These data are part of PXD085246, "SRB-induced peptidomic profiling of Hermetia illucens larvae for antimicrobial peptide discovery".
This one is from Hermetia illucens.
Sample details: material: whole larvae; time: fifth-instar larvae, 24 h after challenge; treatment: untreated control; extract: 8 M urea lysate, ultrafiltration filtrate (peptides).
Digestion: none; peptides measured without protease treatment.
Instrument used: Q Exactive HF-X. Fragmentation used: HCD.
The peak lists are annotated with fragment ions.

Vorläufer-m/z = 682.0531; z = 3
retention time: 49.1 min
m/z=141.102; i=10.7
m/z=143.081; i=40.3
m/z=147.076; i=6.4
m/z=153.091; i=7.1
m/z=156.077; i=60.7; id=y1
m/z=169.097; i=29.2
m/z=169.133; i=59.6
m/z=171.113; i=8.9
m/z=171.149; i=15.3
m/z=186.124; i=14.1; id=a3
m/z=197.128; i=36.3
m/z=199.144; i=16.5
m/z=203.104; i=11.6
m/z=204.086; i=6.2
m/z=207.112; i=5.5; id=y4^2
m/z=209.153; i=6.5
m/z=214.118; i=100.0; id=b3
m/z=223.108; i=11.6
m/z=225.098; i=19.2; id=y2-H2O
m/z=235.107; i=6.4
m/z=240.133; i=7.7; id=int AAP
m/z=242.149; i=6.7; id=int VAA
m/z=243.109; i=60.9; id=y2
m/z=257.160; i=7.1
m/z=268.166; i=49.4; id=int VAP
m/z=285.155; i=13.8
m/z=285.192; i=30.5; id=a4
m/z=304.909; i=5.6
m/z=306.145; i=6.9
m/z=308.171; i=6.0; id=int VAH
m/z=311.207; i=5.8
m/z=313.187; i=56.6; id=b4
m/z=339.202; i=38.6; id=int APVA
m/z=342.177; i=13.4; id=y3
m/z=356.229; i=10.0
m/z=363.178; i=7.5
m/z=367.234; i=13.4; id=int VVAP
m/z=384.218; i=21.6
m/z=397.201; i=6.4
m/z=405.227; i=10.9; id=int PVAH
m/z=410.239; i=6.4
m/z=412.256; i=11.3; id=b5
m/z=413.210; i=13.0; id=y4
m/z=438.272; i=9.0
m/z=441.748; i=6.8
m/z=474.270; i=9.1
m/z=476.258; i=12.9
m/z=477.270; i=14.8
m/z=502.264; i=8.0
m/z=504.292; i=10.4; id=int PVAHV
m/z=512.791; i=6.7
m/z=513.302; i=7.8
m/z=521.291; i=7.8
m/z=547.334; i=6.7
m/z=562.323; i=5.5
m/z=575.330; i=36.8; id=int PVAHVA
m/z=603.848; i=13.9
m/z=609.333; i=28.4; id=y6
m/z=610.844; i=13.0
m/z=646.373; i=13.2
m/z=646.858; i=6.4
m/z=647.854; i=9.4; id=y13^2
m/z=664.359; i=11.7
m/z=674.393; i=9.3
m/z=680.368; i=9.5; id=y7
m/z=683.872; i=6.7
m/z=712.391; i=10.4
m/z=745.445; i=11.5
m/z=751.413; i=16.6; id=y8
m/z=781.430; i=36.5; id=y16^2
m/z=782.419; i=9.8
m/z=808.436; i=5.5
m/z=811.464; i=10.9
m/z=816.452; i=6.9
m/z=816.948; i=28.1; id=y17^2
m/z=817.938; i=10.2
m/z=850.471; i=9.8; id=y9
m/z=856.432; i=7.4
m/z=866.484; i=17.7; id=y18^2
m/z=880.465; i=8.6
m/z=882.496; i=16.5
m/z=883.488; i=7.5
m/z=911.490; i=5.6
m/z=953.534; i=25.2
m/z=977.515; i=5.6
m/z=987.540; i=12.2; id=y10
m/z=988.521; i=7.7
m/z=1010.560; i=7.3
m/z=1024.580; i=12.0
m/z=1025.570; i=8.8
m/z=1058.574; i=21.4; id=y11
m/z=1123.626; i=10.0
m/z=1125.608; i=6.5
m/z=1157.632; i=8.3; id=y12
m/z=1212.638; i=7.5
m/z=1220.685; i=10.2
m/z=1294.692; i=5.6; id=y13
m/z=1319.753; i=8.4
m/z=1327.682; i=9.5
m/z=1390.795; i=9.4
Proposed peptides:
#1 GGVVVAPVAHVAHVAAPVAVSH (confidence 99%)
Modified residues: none
Elemental formula: C93H150N28O24
Calculated monoisotopic mass: 2043.1378 Da
Precursor error: -0.2 ppm
Matched intensity: 50%
From protein: Uncharacterized protein (HERILL_LOCUS7550, A0A7R8YT72)
Location: 19-40
Protein's organism: Hermetia illucens
Precursor neutral mass: 2043.137 Da
Residues whose order the peaks leave open: G1-V3, P7-A9, P17-V18